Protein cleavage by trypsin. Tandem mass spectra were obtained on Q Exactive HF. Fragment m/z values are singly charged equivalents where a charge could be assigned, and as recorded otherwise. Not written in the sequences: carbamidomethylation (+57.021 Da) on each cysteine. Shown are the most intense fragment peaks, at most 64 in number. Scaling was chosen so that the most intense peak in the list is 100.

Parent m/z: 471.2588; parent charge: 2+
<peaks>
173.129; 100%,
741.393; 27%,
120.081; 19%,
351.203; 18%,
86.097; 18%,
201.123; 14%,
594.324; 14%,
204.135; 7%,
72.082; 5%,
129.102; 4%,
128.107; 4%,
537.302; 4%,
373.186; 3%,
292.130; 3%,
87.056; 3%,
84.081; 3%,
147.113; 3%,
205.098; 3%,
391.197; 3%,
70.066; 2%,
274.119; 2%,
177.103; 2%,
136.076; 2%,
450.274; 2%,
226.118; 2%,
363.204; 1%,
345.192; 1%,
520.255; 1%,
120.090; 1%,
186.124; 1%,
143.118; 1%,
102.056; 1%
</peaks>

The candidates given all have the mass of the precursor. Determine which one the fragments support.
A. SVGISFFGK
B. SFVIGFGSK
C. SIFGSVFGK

SIFGSVFGK, option C. How many b and y ions does each candidate match? 3 for A, 1 for B and 8 for C.

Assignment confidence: 99%
Ions assigned:
- 72.082: immonium V
- 84.081: immonium K-NH3
- 86.097: immonium L/I
- 120.081: immonium F
- 129.102: y1-H2O
- 147.113: y1
- 173.129: a2
- 177.103: internal FG-CO
- 186.124: y2-H2O
- 201.123: b2
- 204.135: y2
- 205.098: internal FG
- 274.119: internal FGS-H2O
- 292.130: internal FGS
- 351.203: y3
- 391.197: internal FGSV
- 450.274: y4
- 537.302: y5
- 594.324: y6
- 741.393: y7